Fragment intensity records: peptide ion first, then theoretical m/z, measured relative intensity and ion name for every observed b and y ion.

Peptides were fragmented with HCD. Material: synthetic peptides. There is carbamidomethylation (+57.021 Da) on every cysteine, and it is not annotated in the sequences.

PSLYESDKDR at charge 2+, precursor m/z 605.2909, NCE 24
* 175.119 : 0.45 "y1"
* 185.092 : 0.39 "b2"
* 298.176 : 0.38 "b3"
* 418.241 : 0.38 "y3"
* 456.707 : 0.11 "y7^2+"
* 461.239 : 0.21 "b4"
* 513.249 : 0.68 "y8^2+"
* 533.268 : 0.12 "y4"
* 556.765 : 0.78 "y9^2+"
* 590.282 : 0.29 "b5"
* 620.300 : 0.52 "y5"
* 749.342 : 0.73 "y6"
* 792.341 : 0.32 "b7"
* 912.406 : 1.00 "y7"
* 1025.490 : 0.59 "y8"
* 1035.463 : 0.35 "b9"
* 1112.522 : 0.36 "y9"

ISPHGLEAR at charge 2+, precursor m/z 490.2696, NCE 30
* 175.119 : 0.05 "y1"
* 201.123 : 0.09 "b2"
* 246.156 : 0.23 "y2"
* 341.685 : 0.98 "y6^2+"
* 375.199 : 0.03 "y3"
* 390.212 : 1.00 "y7^2+"
* 433.728 : 0.28 "y8^2+"
* 435.235 : 0.02 "b4"
* 488.283 : 0.05 "y4"
* 545.304 : 0.61 "y5"
* 605.341 : 0.07 "b6"
* 682.363 : 0.24 "y6"
* 734.383 : 0.02 "b7"
* 779.416 : 0.35 "y7"
* 866.448 : 0.05 "y8"

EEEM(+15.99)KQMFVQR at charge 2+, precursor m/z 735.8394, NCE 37
* 175.119 : 0.93 "y1"
* 259.092 : 0.90 "b2"
* 303.178 : 0.66 "y2"
* 388.135 : 0.70 "b3"
* 402.246 : 0.52 "y3"
* 468.758 : 0.10 "y7^2+"
* 542.276 : 0.14 "y8^2+"
* 549.314 : 1.00 "y4"
* 606.797 : 0.03 "y9^2+"
* 671.318 : 0.06 "y10^2+"
* 680.355 : 0.67 "y5"
* 808.413 : 0.87 "y6"
* 936.508 : 0.38 "y7"
* 1083.544 : 0.14 "y8"
* 1212.586 : 0.06 "y9"

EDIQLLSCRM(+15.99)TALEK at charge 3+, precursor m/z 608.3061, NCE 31
* 147.113 : 0.38 "y1"
* 245.077 : 0.35 "b2"
* 276.155 : 0.16 "y2"
* 358.161 : 0.05 "b3"
* 389.239 : 0.09 "y3"
* 432.734 : 0.02 "y7^2+"
* 460.277 : 0.04 "y4"
* 486.219 : 0.05 "b4"
* 512.749 : 0.11 "y8^2+"
* 556.265 : 0.67 "y9^2+"
* 612.807 : 0.80 "y10^2+"
* 669.349 : 1.00 "y11^2+"
* 682.321 : 0.02 "b11^2+"
* 717.839 : 0.06 "b12^2+"
* 733.379 : 0.58 "y12^2+"
* 789.921 : 0.21 "y13^2+"
* 847.434 : 0.42 "y14^2+"
* 1111.523 : 0.05 "y9"
* 1224.608 : 0.02 "y10"

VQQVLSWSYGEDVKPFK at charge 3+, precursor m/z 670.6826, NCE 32
* 147.113 : 0.14 "y1"
* 228.134 : 1.00 "b2"
* 294.181 : 0.09 "y2"
* 356.193 : 0.41 "b3"
* 391.234 : 0.75 "y3"
* 455.261 : 0.12 "b4"
* 460.248 : 0.05 "y8^2+"
* 519.329 : 0.23 "y4"
* 541.779 : 0.08 "y9^2+"
* 585.295 : 0.15 "y10^2+"
* 618.397 : 0.20 "y5"
* 678.335 : 0.18 "y11^2+"
* 721.851 : 0.24 "y12^2+"
* 733.424 : 0.18 "y6"
* 778.393 : 0.23 "y13^2+"
* 827.927 : 0.10 "y14^2+"
* 862.467 : 0.12 "y7"
* 891.957 : 0.18 "y15^2+"
* 919.488 : 0.69 "y8"
* 1082.552 : 0.32 "y9"
* 1169.584 : 0.53 "y10"
* 1355.663 : 0.09 "y11"
* 1442.695 : 0.10 "y12"